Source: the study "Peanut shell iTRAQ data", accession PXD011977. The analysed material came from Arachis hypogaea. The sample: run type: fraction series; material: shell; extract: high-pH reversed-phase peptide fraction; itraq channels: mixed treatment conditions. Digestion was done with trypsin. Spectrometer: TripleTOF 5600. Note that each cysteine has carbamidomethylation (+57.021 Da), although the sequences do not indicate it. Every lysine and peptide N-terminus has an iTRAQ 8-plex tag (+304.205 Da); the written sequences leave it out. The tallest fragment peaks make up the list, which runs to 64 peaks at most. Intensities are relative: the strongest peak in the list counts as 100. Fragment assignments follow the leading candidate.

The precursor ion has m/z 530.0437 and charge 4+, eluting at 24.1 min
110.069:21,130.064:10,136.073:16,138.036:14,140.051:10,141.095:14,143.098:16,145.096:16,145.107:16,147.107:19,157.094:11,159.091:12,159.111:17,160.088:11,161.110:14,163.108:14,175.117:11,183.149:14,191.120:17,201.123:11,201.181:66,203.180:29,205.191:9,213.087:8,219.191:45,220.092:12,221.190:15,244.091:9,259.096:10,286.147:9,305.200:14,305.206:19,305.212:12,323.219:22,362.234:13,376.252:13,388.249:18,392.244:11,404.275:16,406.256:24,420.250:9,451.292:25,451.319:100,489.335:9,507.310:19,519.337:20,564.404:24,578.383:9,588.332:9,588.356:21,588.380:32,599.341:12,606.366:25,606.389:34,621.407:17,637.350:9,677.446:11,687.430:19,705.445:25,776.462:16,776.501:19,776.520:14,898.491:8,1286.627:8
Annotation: 451.319 is y(1) +K, 564.404 is y(2) +L, 406.256 is b(1) +T, 519.337 is b(2) +L, 606.366 is b(3) +S, 705.445 is b(4) +V, 588.356 is b(3)-H2O, 687.430 is b(4)-H2O, 578.383 is a(3), 677.446 is a(4), 244.091 is AGD internal, 305.212 is cleaved tag
Putative peptide: TLSVAFAGDSDQGLK
Certainty: strong, 90%
Modified residues: only the fixed ones
Molecular formula: C79[13C]14H153N23[15N]2O30
Observed mass: 2116.146 Da
Order not fixed by the main ion series: A5-G13